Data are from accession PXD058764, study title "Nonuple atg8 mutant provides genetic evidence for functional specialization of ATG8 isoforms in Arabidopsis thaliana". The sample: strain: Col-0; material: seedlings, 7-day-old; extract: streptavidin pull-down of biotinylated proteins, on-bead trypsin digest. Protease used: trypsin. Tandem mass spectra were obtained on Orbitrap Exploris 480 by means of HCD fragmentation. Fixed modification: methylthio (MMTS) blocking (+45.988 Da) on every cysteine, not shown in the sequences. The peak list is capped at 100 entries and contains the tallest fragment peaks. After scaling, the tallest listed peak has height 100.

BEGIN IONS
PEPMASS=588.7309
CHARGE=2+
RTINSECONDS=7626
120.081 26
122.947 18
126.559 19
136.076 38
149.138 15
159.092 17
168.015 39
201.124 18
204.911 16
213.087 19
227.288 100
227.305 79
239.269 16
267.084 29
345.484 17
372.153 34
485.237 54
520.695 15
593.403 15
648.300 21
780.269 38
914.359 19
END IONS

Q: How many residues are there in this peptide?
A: A total of 9 residues.

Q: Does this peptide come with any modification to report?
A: No, none to report.

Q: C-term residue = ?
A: C, cysteine.

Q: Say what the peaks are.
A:
168.015 → y1 +C
267.084 → y2 +V
372.153 → b3 +NEQ
485.237 → b4 +L
648.300 → b5 +Y
780.269 → b6-NH3
136.076 → immonium Y

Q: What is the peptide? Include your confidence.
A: NEQLYCIVC
Reliability: very strong, 99%
Competing matches: none in contention

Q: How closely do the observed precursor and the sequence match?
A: The theoretical m/z is 588.7314, which gives an error of -0.9 ppm.

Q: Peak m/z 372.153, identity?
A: m/z 372.153 is labelled b3, which refers to the first 3 residues (NEQ), charge 1+.